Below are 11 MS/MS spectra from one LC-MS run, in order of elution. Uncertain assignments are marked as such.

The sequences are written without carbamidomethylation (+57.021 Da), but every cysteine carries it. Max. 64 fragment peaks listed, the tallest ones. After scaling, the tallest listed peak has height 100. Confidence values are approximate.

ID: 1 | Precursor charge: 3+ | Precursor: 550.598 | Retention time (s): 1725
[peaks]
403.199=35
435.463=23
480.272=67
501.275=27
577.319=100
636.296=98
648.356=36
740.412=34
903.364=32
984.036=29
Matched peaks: 480.272 y4, 577.319 y5, 648.356 y6, 903.364 b7, 403.199 b7-98(2+)
Putative peptide: (pyro)-QERLS(ph)PEVAPPAHR
Assignment confidence: highly likely
PTMs: cyclisation to pyroglutamate on the N-terminus and phosphorylation on S5
Residues whose order the peaks leave open: Q1-E7, P11-R14

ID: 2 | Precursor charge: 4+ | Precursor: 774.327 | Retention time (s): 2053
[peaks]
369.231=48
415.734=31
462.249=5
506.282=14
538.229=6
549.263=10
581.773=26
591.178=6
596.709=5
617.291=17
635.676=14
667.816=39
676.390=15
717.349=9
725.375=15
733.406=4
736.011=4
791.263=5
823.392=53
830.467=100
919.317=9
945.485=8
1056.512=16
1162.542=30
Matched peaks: 506.282 y4, 733.406 y7, 830.467 y8, 415.734 y8(2+), 945.485 y9, 1162.542 y11, 581.773 y11(2+), 617.291 y12(2+), 667.816 y13(2+), 717.349 y14(2+), 823.392 y16(2+), 549.263 y16(3+), 919.317 b9, 538.229 b6-98, 591.178 internal PNS(ph)PD
Putative peptide: AGEPNS(ph)PDAEEANSPDVTAGCDPAGVHPPR
Assignment confidence: more likely than not
Other possibilities: AGEPNSPDAEEANS(ph)PDVTAGCDPAGVHPPR [less likely]
The peaks do not settle the modification site.

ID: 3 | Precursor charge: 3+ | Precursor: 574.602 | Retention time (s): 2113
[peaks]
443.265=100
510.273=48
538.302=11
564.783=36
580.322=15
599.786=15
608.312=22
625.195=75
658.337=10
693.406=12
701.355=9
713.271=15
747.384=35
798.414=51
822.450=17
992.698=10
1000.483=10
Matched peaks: 443.265 y5, 580.322 y6, 693.406 y7, 822.450 y8, 510.273 y10-98(2+), 599.786 y11-18(2+)
Putative peptide: EYVNVS(ph)QELHPGAAK
Assignment confidence: more likely than not
Other possibilities: EY(ph)VNVSQELHPGAAK [less likely]
The peaks do not settle the modification site.

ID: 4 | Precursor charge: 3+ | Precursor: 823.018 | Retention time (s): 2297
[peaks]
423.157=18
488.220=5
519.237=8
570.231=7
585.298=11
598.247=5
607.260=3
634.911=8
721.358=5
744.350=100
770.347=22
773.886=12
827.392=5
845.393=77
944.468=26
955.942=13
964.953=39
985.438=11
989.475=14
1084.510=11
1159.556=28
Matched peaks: 519.237 y4, 744.350 y6, 845.393 y7, 944.468 y8, 1159.556 y10, 721.358 y13(2+), 827.392 y7-18, 964.953 y18-98(2+), 423.157 b5-18, 598.247 internal PQDQE
Putative peptide: (pyro)-QGGSQPSSFS(ph)PGQSQVTPQDQEK
Assignment confidence: more likely than not
Other possibilities: (pyro)-QGGSQPSS(ph)FSPGQSQVTPQDQEK [less likely]; (pyro)-QGGSQPS(ph)SFSPGQSQVTPQDQEK [less likely]
The peaks do not settle the modification site.

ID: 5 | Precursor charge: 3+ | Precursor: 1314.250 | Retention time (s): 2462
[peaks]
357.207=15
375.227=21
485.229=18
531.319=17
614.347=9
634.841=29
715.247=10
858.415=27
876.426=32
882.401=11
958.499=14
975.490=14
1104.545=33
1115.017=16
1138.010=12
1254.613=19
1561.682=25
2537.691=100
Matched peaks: 375.227 y3, 531.319 y5, 876.426 y8, 975.490 y9, 1104.545 y10, 485.229 b5, 357.207 y3-18, 614.347 y6-18, 858.415 y8-18, 1561.682 y14-17
Putative peptide: VQGEAVSNIQENTQT(ph)PTVQEESEEEEVDETGVEVK
Assignment confidence: less likely
Other possibilities: VQGEAVSNIQENTQTPTVQEES(ph)EEEEVDETGVEVK [less likely]; VQGEAVS(ph)NIQENTQTPTVQEESEEEEVDETGVEVK [less likely]; VQGEAVSNIQENTQTPT(ph)VQEESEEEEVDETGVEVK [less likely]
The peaks do not settle the modification site.

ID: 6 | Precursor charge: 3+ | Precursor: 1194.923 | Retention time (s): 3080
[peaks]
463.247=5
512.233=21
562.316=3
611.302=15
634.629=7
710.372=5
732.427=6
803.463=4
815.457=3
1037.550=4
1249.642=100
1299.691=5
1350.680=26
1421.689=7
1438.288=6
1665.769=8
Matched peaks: 463.247 y4, 562.316 y5, 732.427 y7, 803.463 y8, 1037.550 y10, 1249.642 y12, 1350.680 y13, 512.233 b5-98, 611.302 b6-98, 710.372 b7-98
Putative peptide: T(ph)LDAEVVEKPAKEETVVENATPDYAAGLVSTQK
Assignment confidence: more likely than not
Other possibilities: TLDAEVVEKPAKEET(ph)VVENATPDYAAGLVSTQK [less likely]
The peaks do not settle the modification site.

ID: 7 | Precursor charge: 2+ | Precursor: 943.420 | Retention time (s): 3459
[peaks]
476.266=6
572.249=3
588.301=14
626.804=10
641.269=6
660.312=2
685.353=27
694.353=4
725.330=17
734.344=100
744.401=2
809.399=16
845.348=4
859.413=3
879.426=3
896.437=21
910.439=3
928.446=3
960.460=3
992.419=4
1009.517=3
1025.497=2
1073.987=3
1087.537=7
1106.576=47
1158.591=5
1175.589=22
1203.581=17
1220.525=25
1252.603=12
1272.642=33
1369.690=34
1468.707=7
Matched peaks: 476.266 y4, 809.399 y7, 896.437 y8, 1009.517 y9, 1106.576 y10, 734.344 y13(2+), 879.426 y8-17, 1175.589 y11-98, 588.301 y11-98(2+), 1272.642 y12-98, 1369.690 y13-98, 685.353 y13-98(2+), 725.330 y13-18(2+), 572.249 internal PPS(ph)PL
Putative peptide: EMASPPS(ph)PLSGEFLDTK
Assignment confidence: almost certain
PTMs: phosphorylation on S7
Residues whose order the peaks leave open: E1-S4, P5-S7, G11-F13, L14-K17

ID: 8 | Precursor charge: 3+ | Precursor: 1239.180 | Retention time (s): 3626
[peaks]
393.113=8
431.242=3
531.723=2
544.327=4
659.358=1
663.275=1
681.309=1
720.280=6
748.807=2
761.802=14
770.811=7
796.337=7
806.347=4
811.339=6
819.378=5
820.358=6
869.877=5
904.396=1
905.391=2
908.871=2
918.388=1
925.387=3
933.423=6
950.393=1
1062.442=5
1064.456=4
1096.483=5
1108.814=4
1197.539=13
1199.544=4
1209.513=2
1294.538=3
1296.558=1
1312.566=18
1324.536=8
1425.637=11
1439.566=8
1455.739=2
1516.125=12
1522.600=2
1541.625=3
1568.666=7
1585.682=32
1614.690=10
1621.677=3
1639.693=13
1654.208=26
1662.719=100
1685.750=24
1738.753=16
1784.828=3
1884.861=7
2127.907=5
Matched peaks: 431.242 y3, 544.327 y4, 659.358 y5, 819.378 y6, 933.423 y7, 1096.483 y8, 1197.539 y9, 1312.566 y10, 1425.637 y11, 1585.682 y12, 1884.861 y15, 393.113 b3, 1294.538 y10-18, 1568.666 y12-17, 1662.719 b28-98(2+), 681.309 internal PPVEEE
Putative peptide: S(ph)PQPPVEEEDEHFDDTVVCLDTYNCDLHFK
Assignment confidence: highly likely
PTMs: phosphorylation on S1
Residues whose order the peaks leave open: S1-Q3, P4-D15, T16-V18, H28-K30

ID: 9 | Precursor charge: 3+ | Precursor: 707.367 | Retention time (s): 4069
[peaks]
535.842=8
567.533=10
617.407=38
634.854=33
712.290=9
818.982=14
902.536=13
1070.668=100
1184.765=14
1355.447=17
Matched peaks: 617.407 y5, 1070.668 y9, 535.842 y9(2+), 902.536 y16-98(2+)
Putative peptide: SMSVDLS(ph)HIPLKDPLLFK
Assignment confidence: less likely
Other possibilities: SMS(ph)VDLSHIPLKDPLLFK [less likely]; S(ph)MSVDLSHIPLKDPLLFK [less likely]
The peaks do not settle the modification site.

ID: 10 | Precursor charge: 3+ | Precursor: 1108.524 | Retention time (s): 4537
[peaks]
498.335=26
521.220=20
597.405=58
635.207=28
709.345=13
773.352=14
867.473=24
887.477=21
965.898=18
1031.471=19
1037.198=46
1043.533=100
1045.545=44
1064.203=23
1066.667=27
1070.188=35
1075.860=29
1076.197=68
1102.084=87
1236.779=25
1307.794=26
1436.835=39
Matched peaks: 498.335 y4, 597.405 y5, 1066.667 y9, 1236.779 y11, 1307.794 y12, 1436.835 y13, 867.473 y15(2+), 1045.545 y19(2+), 1102.084 y20(2+), 1075.860 p-98(3+), 1076.197 p-98(3+) iso1
Putative peptide: RVSSS(ph)S(ph)ELDLPSGDHCEAGLLQLDVPLLR
Assignment confidence: less likely
Other possibilities: RVS(ph)SSS(ph)ELDLPSGDHCEAGLLQLDVPLLR [less likely]; RVSS(ph)SS(ph)ELDLPSGDHCEAGLLQLDVPLLR [less likely]; RVSS(ph)S(ph)SELDLPSGDHCEAGLLQLDVPLLR [less likely]
The peaks do not settle the modification site.

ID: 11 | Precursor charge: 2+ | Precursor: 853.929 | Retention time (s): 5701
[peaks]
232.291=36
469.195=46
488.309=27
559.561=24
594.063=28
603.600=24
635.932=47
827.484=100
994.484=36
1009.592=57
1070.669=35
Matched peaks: 488.309 y4, 827.484 y7, 994.484 y8, 1009.592 y9-98, 469.195 b4-18
Putative peptide: ELEDLLS(ph)PLEELVK
Assignment confidence: highly likely
PTMs: phosphorylation on S7
Residues whose order the peaks leave open: E1-L6, P8-E10, E11-K14

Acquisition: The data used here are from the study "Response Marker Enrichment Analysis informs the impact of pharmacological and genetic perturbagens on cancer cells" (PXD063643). Taxonomy: Homo sapiens. The sample: strain: MV4-11; material: acute myeloid leukaemia cell line cells; health: acute myeloid leukaemia; treatment: cytarabine; dose: 2 µM; time: 24 h; extract: phosphopeptide enrichment (TiO2). Protein digestion was performed with trypsin. Acquisition instrument: Q Exactive.